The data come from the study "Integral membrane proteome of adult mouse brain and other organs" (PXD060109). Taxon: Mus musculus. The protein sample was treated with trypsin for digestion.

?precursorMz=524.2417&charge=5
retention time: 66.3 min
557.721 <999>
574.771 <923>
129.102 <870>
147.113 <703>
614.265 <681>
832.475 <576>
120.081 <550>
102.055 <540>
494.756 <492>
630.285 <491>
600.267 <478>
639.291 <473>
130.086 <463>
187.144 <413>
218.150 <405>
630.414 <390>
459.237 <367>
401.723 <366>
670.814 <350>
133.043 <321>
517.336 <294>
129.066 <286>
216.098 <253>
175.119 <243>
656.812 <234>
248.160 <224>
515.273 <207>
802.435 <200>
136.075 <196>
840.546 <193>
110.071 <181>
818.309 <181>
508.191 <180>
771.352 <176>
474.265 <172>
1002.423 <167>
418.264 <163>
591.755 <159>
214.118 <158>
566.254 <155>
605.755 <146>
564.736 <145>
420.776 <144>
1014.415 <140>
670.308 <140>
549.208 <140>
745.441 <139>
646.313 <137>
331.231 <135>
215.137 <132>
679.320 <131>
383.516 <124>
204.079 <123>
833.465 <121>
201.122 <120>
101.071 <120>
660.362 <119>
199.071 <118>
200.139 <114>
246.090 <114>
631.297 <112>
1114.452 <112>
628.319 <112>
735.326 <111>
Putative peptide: VNKEC[Carbamidomethyl]C[Propionamide]HGDLLEC[Carbamidomethyl]ADDRAELAK
Probability correct: 0.70
Matched peaks: imm(E) (102.055), imm(H) (110.071), y1-H2O (129.102), y1-NH3 (130.086), imm(C(cam)) (133.043), y1 (147.113), y2-H2O (200.139), y2-NH3 (201.122), b2 (214.118), y2 (218.150), y3 (331.231), y10+++ (383.516), y7++ (401.723), y8++ (459.237), y9++ (494.756), b9-NH3++ (549.208), b9++ (557.721), y10-NH3++ (566.254), y10++ (574.771), b10-NH3++ (605.755), b10++ (614.265), y11-H2O++ (630.285), y11++ (639.291), b11++ (670.814), b12++ (735.326), y7 (802.435), b9 (1114.452)